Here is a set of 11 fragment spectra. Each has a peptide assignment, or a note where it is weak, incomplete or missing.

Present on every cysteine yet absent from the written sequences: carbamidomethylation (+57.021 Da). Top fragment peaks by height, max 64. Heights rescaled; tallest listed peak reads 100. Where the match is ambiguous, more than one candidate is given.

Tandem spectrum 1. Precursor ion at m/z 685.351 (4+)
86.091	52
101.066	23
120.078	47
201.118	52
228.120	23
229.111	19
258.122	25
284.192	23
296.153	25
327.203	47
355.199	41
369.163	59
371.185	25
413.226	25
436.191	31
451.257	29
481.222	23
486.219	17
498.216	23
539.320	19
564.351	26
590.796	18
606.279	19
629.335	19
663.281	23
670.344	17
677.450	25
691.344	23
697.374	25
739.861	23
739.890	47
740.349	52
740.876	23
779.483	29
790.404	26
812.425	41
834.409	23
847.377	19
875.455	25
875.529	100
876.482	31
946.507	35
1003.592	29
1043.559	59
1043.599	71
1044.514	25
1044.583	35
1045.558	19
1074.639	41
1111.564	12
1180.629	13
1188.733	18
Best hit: DLEQALAAFLSTPGGSHPALCSLNLR (90%)
Theoretical neutral mass: 2737.3857 Da
Share of listed intensity explained: 25%
Backbone bonds with an ion: 9 of 25
Observed mass: 2737.375 Da
Ions assigned:
* 120.078 = Imm-F
* 327.203 = internal ALAA
* 436.191 = internal PGGSH
* 486.219 = b4
* 670.344 = b6
* 691.344 = y13²⁺
* 739.890 = y14²⁺
* 790.404 = y15²⁺
* 812.425 = b8
* 946.507 = y8
* 1043.559 = y9
* 1180.629 = y10

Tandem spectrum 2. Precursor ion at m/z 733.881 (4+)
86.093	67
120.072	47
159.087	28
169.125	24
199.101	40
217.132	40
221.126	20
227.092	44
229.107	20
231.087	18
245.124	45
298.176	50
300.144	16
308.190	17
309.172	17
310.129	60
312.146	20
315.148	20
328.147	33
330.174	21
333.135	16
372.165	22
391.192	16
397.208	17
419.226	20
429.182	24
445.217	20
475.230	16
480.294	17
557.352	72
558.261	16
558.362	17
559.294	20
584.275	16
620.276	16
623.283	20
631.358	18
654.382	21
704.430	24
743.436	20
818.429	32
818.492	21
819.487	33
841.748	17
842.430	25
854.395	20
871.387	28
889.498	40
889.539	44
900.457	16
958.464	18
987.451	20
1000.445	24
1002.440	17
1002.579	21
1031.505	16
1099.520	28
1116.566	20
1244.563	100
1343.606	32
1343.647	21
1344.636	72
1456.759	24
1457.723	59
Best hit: IMLSFHEEQEVLPETFLANFPSLIK (90%)
Theoretical neutral mass: 2931.5092 Da
Share of listed intensity explained: 17%
Backbone bonds with an ion: 8 of 24
Observed mass: 2931.495 Da
Ions assigned:
* 217.132 = a2
* 558.261 = b9²⁺
* 704.430 = y6
* 818.492 = y7
* 889.498 = y8
* 987.451 = b8
* 1002.579 = y9
* 1244.563 = b10
* 1343.647 = b11

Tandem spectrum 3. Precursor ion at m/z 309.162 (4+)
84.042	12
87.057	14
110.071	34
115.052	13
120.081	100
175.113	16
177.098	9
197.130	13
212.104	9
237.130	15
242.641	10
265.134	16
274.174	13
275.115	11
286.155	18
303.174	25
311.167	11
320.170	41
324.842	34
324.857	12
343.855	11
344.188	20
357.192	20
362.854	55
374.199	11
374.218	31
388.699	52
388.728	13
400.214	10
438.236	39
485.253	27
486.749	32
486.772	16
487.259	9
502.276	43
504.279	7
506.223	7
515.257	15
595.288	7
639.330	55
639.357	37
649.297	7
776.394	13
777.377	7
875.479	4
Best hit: FGGPVHHQAQR (99%)
Theoretical neutral mass: 1232.6163 Da
Share of listed intensity explained: 64%
Backbone bonds with an ion: 9 of 10
Observed mass: 1232.619 Da
Ions assigned:
* 110.071 = Imm-H
* 120.081 = Imm-F
* 197.130 = internal PV
* 212.104 = internal GGP
* 286.155 = y2-NH3
* 303.174 = y2
* 320.170 = y5²⁺
* 324.842 = y8³⁺
* 343.855 = y9³⁺
* 357.192 = y3-NH3
* 362.854 = y10³⁺
* 374.218 = y3
* 388.699 = y6²⁺
* 438.236 = y7²⁺
* 485.253 = y4-NH3
* 502.276 = y4
* 595.288 = b6
* 639.330 = y5
* 776.394 = y6

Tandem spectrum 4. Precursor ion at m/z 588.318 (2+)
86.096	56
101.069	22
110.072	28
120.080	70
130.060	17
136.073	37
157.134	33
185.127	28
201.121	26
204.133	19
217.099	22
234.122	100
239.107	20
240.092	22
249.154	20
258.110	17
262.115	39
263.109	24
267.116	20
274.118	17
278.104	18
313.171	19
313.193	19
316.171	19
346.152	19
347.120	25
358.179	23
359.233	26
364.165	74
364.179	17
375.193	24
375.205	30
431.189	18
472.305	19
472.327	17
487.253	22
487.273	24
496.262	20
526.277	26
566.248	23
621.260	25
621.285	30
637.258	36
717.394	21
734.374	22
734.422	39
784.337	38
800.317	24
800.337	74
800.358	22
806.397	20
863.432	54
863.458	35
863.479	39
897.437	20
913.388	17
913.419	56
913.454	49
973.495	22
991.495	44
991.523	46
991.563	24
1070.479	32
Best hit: ALQEFDLALR (99%)
Theoretical neutral mass: 1174.6346 Da
Share of listed intensity explained: 25%
Backbone bonds with an ion: 5 of 9
Observed mass: 1174.621 Da
Ions assigned:
* 86.096 = Imm-L/I
* 101.069 = Imm-Q
* 120.080 = Imm-F
* 157.134 = a2
* 185.127 = b2
* 313.193 = b3
* 359.233 = y3
* 472.327 = y4
* 487.253 = y8-H2O²⁺
* 496.262 = y8²⁺
* 717.394 = y6-NH3
* 734.422 = y6
* 863.458 = y7
* 973.495 = y8-H2O
* 991.523 = y8

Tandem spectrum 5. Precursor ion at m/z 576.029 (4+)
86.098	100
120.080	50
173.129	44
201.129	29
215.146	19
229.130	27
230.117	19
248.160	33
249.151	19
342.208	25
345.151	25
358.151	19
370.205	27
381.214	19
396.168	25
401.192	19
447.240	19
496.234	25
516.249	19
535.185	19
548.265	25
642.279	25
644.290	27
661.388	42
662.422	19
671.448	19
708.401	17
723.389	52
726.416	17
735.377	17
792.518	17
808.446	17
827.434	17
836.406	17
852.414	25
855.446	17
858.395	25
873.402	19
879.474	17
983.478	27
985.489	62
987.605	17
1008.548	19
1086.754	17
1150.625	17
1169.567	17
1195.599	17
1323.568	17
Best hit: SIASADMDFNQLEAFLTAQTK (60%)
Observed mass: 2300.087 Da
Ions assigned:
* 86.098 = Imm-L/I
* 120.080 = Imm-F
* 173.129 = a2
* 248.160 = y2
* 661.388 = y6
* 808.446 = y7
* 1008.548 = y9

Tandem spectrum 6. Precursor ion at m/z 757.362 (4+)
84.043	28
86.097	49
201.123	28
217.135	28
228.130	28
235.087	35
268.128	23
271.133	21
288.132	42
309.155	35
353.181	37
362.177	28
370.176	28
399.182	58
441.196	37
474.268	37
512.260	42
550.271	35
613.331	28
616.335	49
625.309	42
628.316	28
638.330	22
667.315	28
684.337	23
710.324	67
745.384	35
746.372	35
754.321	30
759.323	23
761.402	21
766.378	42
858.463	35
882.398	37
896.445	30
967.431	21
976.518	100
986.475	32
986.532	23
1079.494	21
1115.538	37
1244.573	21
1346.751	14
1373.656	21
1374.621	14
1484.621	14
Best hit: (ac)-VEQLDTAVITPAMLEEEEQLEAAGLER (90%)
Theoretical neutral mass: 3025.4802 Da
Share of listed intensity explained: 28%
Backbone bonds with an ion: 8 of 26
Observed mass: 3025.419 Da
Ions assigned:
* 84.043 = Imm-E-H2O
* 86.097 = Imm-L/I
* 271.133 = b2
* 399.182 = b3
* 474.268 = y4
* 616.335 = y6
* 710.324 = b6-H2O
* 745.384 = y7
* 858.463 = y8
* 986.532 = y9
* 1373.656 = y12

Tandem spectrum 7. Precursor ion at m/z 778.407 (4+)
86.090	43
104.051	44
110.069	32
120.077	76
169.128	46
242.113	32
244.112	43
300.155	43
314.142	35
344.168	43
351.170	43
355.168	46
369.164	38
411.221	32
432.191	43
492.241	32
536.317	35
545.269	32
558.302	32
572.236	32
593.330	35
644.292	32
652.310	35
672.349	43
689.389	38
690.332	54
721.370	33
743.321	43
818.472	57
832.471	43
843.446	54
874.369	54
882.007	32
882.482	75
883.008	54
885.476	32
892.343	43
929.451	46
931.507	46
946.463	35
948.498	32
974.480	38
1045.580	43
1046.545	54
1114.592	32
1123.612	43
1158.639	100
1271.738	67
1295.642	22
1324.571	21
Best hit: NSTELSEMFPVLPGSHLLLNNPALEFIK (60%)
Observed mass: 3109.599 Da
Ions assigned:
* 104.051 = Imm-M
* 110.069 = Imm-H
* 242.113 = internal PGS
* 536.317 = y4
* 545.269 = b5
* 743.321 = b7-H2O
* 874.369 = b8-H2O
* 882.007 = y16²⁺
* 931.507 = y8
* 1045.580 = y9
* 1158.639 = y10
* 1271.738 = y11

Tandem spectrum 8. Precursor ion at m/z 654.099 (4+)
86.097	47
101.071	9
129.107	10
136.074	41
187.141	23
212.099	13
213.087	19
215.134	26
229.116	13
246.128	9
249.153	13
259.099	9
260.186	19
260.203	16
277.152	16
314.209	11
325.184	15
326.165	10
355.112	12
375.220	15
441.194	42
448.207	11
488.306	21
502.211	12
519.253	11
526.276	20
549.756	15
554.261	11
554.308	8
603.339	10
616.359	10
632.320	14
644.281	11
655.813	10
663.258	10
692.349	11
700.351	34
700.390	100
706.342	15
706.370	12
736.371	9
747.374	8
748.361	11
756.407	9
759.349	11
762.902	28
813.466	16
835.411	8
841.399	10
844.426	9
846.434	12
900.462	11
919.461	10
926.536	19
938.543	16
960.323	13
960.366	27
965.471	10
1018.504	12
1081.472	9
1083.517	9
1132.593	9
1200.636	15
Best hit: TLVQNNCLTRPNIYLIPDIDLK (90%)
Theoretical neutral mass: 2612.3996 Da
Share of listed intensity explained: 37%
Backbone bonds with an ion: 10 of 21
Observed mass: 2612.367 Da
Ions assigned:
* 86.097 = Imm-L/I
* 101.071 = Imm-Q
* 136.074 = Imm-Y
* 187.141 = a2
* 314.209 = b3
* 375.220 = y3
* 488.306 = y4
* 502.211 = internal NNCL
* 603.339 = y5
* 700.390 = y6
* 706.370 = b12²⁺
* 762.902 = b13²⁺
* 813.466 = y7
* 835.411 = b14-H2O²⁺
* 844.426 = b14²⁺
* 1200.636 = b10

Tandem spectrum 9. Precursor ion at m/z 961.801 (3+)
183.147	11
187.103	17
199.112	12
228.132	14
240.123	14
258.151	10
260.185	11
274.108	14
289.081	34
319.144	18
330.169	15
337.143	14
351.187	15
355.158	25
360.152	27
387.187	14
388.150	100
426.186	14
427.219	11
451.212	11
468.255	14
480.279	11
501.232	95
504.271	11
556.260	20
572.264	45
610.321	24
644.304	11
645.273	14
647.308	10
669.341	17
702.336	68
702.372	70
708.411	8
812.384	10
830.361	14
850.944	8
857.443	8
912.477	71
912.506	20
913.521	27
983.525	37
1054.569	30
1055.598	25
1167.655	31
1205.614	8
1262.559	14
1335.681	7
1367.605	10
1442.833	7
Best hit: (ac)-MDVLAEEFGNLTPEQLAAPIPTVEEK (90%)
Theoretical neutral mass: 2882.4259 Da
Share of listed intensity explained: 51%
Backbone bonds with an ion: 11 of 25
Observed mass: 2882.381 Da
Ions assigned:
* 228.132 = internal NL
* 289.081 = b2
* 355.158 = internal PEQ
* 360.152 = a3
* 387.187 = y3-H2O
* 388.150 = b3
* 501.232 = b4
* 504.271 = y4
* 556.260 = internal PTVEE
* 572.264 = b5
* 702.372 = y6
* 830.361 = b7
* 912.506 = y8
* 983.525 = y9
* 1054.569 = y10
* 1167.655 = y11

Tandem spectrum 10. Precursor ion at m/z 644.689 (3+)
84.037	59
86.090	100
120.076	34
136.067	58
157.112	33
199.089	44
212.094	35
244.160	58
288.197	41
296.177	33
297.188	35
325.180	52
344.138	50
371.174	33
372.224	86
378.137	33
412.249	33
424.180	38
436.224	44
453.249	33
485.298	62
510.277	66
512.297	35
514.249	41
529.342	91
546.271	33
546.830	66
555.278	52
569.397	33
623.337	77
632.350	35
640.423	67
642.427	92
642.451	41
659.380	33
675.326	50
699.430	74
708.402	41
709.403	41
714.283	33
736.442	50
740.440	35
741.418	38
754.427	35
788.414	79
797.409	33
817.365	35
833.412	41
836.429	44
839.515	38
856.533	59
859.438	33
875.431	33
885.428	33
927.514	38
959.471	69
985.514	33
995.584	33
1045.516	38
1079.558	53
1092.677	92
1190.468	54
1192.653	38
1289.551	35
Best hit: LVDLDLALGYCTLLPQK (90%)
Theoretical neutral mass: 1931.0438 Da
Share of listed intensity explained: 12%
Backbone bonds with an ion: 5 of 16
Observed mass: 1931.045 Da
Ions assigned:
* 372.224 = y3
* 623.337 = y11-H2O²⁺
* 632.350 = y11²⁺
* 699.430 = y6
* 1079.558 = y9
* 1192.653 = y10

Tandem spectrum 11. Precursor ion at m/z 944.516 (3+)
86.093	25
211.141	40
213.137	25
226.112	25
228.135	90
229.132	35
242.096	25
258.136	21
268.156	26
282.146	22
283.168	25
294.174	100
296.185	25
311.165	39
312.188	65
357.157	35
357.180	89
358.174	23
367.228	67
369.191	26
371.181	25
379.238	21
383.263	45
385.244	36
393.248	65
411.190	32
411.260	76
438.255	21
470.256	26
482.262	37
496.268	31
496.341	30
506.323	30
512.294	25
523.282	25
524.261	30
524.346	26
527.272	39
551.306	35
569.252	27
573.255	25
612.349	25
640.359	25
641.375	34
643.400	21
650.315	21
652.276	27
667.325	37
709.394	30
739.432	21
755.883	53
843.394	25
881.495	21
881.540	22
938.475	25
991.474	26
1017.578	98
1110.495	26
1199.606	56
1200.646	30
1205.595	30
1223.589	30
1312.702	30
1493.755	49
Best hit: VQELGLSAPLTVLPTITCGHTIEILR (90%)
Theoretical neutral mass: 2830.5627 Da
Share of listed intensity explained: 31%
Backbone bonds with an ion: 9 of 25
Observed mass: 2830.526 Da
Ions assigned:
* 86.093 = Imm-L/I
* 228.135 = b2
* 312.188 = internal PLT
* 357.180 = b3
* 411.260 = internal PLTV
* 470.256 = b4
* 527.272 = b5
* 640.359 = b6
* 643.400 = y5
* 709.394 = b7-H2O
* 1017.578 = y18²⁺
* 1199.606 = y10
* 1312.702 = y11
* 1493.755 = y13-NH3

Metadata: The sample was obtained from Homo sapiens. Tryptic digest of 4 µg cell lysate injected directly onto a 2 m, 100 µm i.d. monolithic silica C18 capillary column; 8 h gradient at 500 nL/min; TripleTOF 5600. Protein cleavage by trypsin. Measured on TripleTOF 5600.